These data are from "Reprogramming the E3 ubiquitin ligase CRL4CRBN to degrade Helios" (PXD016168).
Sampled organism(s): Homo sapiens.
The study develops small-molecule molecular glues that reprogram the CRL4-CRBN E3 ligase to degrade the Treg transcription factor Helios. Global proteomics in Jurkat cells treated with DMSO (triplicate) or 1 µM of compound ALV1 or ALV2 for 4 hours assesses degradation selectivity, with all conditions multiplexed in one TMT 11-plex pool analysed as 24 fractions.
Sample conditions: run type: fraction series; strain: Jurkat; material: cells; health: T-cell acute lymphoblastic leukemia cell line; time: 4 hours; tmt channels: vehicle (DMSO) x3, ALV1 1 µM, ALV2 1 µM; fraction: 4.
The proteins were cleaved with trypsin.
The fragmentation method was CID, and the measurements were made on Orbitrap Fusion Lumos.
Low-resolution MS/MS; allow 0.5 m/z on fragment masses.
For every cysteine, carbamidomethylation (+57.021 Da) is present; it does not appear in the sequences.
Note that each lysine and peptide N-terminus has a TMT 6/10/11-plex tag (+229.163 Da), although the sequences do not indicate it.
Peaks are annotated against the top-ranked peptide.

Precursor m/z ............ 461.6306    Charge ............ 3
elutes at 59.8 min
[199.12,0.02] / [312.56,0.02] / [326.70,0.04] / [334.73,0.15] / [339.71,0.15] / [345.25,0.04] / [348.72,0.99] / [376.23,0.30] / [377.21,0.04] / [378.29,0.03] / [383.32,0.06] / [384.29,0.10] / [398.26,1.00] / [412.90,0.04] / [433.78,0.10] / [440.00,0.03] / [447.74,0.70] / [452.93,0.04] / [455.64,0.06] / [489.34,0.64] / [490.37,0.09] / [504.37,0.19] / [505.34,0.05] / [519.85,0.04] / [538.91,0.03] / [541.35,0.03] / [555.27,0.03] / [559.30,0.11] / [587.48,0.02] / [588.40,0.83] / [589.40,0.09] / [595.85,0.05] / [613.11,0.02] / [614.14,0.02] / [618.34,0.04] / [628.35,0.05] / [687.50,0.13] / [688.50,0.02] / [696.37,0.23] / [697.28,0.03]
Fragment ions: 376.23 [y1] | 489.34 [y2] | 588.40 [y3] | 687.50 [y4] | 412.90 [y5++] | 519.85 [y7++] | 345.25 [b1] | 559.30 [b3] | 696.37 [b4] | 348.72 [b4++] | 398.26 [b5++] | 447.74 [b6++] | 504.37 [b7++] | 541.35 [b3-H2O] | 339.71 [b4-H2O++] | 377.21 [y1 M+1] | 490.37 [y2 M+1] | 589.40 [y3 M+1] | 688.50 [y4 M+1] | 697.28 [b4 M+1]
Proposed peptide: DITHVVLK (0.99)
Mods: only the fixed ones; Formula: C58[13C]8H113N13[15N]2O16; Theoretical neutral mass: 1381.8699 Da; Mass error: +0.1 ppm; Explained intensity: 85%; Bond coverage: 6 of 7; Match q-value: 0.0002; Organism: Homo sapiens